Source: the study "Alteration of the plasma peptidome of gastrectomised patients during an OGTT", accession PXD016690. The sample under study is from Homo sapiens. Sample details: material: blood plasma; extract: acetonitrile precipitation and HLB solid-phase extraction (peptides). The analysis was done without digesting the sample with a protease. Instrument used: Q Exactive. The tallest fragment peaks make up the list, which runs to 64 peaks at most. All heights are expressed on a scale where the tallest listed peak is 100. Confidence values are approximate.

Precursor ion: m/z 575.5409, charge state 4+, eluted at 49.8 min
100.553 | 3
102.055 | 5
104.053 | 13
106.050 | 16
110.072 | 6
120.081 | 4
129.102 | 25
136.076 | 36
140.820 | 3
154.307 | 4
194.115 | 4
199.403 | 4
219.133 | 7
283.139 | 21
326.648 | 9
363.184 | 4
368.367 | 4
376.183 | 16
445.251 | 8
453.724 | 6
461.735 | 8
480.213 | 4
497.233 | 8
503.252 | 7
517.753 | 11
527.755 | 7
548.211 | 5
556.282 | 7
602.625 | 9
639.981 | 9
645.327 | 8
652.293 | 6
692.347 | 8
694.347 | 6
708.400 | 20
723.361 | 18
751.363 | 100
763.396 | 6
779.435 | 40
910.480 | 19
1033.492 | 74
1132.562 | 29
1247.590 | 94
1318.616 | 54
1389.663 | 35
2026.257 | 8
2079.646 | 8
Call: RDWHGVPGQVDAAMAGRIYIS, probability 0.99
PTMs: none
Elemental formula: C101H155N31O29S
Mass error: +0.7 ppm
Matched intensity: 79%
Bond coverage: 12 of 20
Protein match: Vitronectin (VTN, P04004)
Position in protein: 337-357
Order not shown by the fragments: R1-G5, P7-Q9, G16-I18
Interpreted peaks: 106.050 is y1, 219.133 is y2, 708.400 is y6, 779.435 is y7, 910.480 is y8, 652.293 is b5, 326.648 is b5^2, 751.363 is b6, 376.183 is b6^2, 1033.492 is b9, 1132.562 is b10, 1247.590 is b11, 1318.616 is b12, 1389.663 is b13, 639.981 is b18^3, 694.347 is b19^3, 723.361 is a6, 283.139 is int. PGQ, 497.233 is int. PGQVD, 104.053 is immonium M, 110.072 is immonium H, 136.076 is immonium Y